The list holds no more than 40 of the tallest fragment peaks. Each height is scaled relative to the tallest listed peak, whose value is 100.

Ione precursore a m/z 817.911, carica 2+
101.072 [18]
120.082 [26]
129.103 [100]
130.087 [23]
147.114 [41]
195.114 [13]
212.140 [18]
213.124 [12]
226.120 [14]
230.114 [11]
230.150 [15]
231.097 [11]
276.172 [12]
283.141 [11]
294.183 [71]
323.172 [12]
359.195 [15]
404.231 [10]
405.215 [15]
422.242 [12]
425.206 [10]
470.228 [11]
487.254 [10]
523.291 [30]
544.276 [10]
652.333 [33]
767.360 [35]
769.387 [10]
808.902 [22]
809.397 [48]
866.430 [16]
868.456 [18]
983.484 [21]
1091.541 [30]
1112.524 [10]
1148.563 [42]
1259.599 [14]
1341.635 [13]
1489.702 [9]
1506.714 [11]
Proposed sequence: KTEQGPQVDETQFK
Match probability: 99%
Mods: none
Monoisotopic mass: 1633.7948 Da
Share of listed intensity explained: 96%
Backbone bonds with an ion: 12 of 13
Organism: Homo sapiens
Residues the ladder does not order: P6-Q7
Annotation:
101.072 [18] <imm(Q)>
120.082 [26] <imm(F)>
129.103 [100] <y1-H2O+>
130.087 [23] <y1-NH3+>
147.114 [41] <y1+>
195.114 [13] <?>
212.140 [18] <b2-H2O+>
213.124 [12] <b2-NH3+>
226.120 [14] <int(PQ)>
230.114 [11] <int(TQ)>
230.150 [15] <b2+>
231.097 [11] <int(TE)>
276.172 [12] <y2-H2O+>
283.141 [11] <int(QGP)>
294.183 [71] <y2+>
323.172 [12] <?>
359.195 [15] <b3+>
404.231 [10] <y3-H2O+>
405.215 [15] <y3-NH3+>
422.242 [12] <y3+>
425.206 [10] <y7-NH3++>
470.228 [11] <b4-NH3+>
487.254 [10] <b4+>
523.291 [30] <y4+>
544.276 [10] <b5+>
652.333 [33] <y5+>
767.360 [35] <y6+>
769.387 [10] <b7+>
808.902 [22] <precursor-H2O++>
809.397 [48] <precursor-NH3++>
866.430 [16] <y7+>
868.456 [18] <b8+>
983.484 [21] <b9+>
1091.541 [30] <y9+>
1112.524 [10] <b10+>
1148.563 [42] <y10+>
1259.599 [14] <y11-NH3+>
1341.635 [13] <b12+>
1489.702 [9] <?>
1506.714 [11] <y13+>

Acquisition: Material from Homo sapiens was analysed. Experimental condition: method: Q Exactive, LC-MS/MS. Acquired with HCD fragmentation.